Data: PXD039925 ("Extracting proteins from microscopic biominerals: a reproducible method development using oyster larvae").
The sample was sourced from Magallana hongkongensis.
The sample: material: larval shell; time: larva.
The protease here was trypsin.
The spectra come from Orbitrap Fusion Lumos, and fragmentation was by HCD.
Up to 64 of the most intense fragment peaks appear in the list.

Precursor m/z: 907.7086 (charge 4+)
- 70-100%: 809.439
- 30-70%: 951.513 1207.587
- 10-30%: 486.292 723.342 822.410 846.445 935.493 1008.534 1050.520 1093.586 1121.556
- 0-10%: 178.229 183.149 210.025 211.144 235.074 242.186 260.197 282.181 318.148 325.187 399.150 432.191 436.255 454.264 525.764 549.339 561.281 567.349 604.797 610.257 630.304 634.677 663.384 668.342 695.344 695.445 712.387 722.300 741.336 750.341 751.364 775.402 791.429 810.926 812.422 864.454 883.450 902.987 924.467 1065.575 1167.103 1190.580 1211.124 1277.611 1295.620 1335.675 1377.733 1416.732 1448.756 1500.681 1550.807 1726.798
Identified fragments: y7 809.439; y11 1207.587; y18²⁺ 951.513; y21²⁺ 1093.586; b8 822.410; b11 1121.556; y4 486.292; b9 935.493; b10 1050.520; y19²⁺ 1008.534; b7 723.342; y16²⁺ 846.445; y15²⁺ 810.926; b12-H2O 1190.580; y12 1335.675; b10²⁺ 525.764; y2 260.197; internal-PL-CO 183.149; b15²⁺ 750.341; internal-PLAATL 567.349; b6 610.257; b13-H2O 1277.611; internal-PLA 282.181; y14²⁺ 775.402; internal-PL 211.144; y17²⁺ 902.987; b13 1295.620; y7-H2O 791.429; a7 695.344; b12²⁺ 604.797; y2-H2O 242.186; b11²⁺ 561.281; y12²⁺ 668.342; b24²⁺ 1211.124; internal-PGED 399.150; y6 712.387; y18³⁺ 634.677; internal-M[+15.9949]GL 318.148; y8 924.467; internal-M[+15.9949]GLN 432.191; internal-PLAAT 454.264; y13 1448.756; b15-H2O²⁺ 741.336; internal-SM[+15.9949] 235.074; internal-LNP 325.187; b17 1726.798; y22²⁺ 1167.103
Proposed sequence: AN[+0.9840]GQTHIVIDASSM[+15.9949]GLNPLAATLKPGEDPPEPEIK
Assignment confidence: good
Also possible: ANGQ[+0.9840]THIVIDASSM[+15.9949]GLNPLAATLKPGEDPPEPEIK (speculative)
Same sequence; the site is what is uncertain.
Modified residues: deamidation on N2 and oxidation on M14 | Chemical formula: C157H255N41O55S | Monoisotopic mass: 3626.8138 Da | Backbone bonds with an ion: 24 of 34 | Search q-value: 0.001 | Measured neutral mass: 3626.805 Da